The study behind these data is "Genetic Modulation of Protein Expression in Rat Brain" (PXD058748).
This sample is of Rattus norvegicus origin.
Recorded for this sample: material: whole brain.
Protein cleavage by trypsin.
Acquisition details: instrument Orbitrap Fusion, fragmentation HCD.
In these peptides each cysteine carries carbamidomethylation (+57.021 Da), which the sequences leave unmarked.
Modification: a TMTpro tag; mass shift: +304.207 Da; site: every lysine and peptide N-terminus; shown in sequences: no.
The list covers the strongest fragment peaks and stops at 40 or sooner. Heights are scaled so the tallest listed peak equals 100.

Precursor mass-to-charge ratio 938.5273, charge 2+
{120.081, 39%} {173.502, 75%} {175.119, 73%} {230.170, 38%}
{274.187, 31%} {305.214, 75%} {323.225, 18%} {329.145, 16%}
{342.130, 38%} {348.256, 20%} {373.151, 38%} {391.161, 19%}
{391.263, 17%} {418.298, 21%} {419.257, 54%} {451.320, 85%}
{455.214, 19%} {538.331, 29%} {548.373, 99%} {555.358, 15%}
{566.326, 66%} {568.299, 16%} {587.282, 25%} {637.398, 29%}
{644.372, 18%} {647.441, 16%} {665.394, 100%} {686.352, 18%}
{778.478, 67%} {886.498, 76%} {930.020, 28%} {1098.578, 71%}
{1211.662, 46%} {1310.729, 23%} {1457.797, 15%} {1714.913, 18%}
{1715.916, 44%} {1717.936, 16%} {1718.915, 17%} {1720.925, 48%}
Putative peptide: NFVLPDEIIQEVR
Estimated probability: 99%
Calculated monoisotopic mass: 1875.0427 Da; Share of listed intensity explained: 59%; Bond coverage: 8 of 12; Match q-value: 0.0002; Protein's organism: Rattus norvegicus; Neutral mass: 1875.040 Da; Residues the ladder does not order: P5-D6, E7-I8, I9-E11
Peaks accounted for: 665.394 (b3); 886.498 (y7); 305.214 (tag ion); 175.119 (y1); 1098.578 (y9); 778.478 (b4); 566.326 (b2); 419.257 (b1); 1211.662 (y10); 120.081 (immonium F); 342.130 (internal-PDE); 274.187 (y2); 538.331 (a2); 637.398 (a3); 930.020 (p-NH3++); 1310.729 (y11); 455.214 (internal-LPDE); 644.372 (y5); 391.263 (a1); 568.299 (internal-PDEII); 1457.797 (y12)